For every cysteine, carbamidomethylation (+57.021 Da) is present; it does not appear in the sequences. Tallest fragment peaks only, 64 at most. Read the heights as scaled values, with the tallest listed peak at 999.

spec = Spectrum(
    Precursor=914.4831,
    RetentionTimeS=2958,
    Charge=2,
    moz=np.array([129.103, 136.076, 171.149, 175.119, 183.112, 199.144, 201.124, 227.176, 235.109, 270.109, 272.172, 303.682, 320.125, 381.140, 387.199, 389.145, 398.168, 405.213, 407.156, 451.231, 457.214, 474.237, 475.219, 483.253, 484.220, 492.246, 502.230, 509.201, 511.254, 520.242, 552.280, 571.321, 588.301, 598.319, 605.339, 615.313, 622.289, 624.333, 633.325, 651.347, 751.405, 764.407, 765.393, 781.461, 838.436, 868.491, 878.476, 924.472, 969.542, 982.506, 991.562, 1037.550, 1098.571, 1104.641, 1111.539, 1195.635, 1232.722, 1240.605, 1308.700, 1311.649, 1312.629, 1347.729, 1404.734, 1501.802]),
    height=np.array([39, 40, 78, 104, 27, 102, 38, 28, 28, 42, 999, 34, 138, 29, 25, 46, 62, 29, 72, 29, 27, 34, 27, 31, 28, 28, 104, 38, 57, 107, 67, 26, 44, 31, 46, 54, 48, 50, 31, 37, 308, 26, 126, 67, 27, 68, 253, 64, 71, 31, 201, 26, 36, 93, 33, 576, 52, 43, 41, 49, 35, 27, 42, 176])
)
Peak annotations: {"y1": 175.119, "y2": 272.172, "y3": 387.199, "y5": 571.321, "y7": 781.461, "y8": 868.491, "y9": 969.542, "y10": 1098.571, "y11": 1195.635, "y11++": 598.319, "b2": 201.124, "b4": 405.213, "b5": 520.242, "b6": 633.325, "b2-H2O": 183.112, "b5-H2O": 502.230, "b6-H2O": 615.313, "a5": 492.246, "internal-IL": 227.176, "internal-SF": 235.109, "internal-FGD": 320.125, "internal-SFGD": 407.156}
Call: LSFGDLPETSPILADPR (0.99)
Chemical formula: C82H130N20O27
Calculated monoisotopic mass: 1826.9414 Da
Mass error: +5.6 ppm
Backbone bonds with an ion: 12 of 16
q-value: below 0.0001
Neutral mass: 1826.952 Da
Order not fixed by the main ion series: L1-S2, F3-G4, P11-I12, L13-A14
Looks chimeric with: VVEPGDQLILNVTFER (2+, m/z 915.00): b2 199.144, y3 451.231, y4 552.280, y5 651.347, y6 765.393, b8 838.436, y7 878.476, y8 991.562, y9 1104.641, y11 1347.729, y13 1501.802

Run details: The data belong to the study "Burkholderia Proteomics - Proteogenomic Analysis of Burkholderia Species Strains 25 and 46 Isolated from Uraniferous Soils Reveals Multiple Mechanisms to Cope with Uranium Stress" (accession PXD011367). Organism(s): Burkholderia sp. H5.7(2011). Proteins were digested with trypsin. MS used: Q Exactive.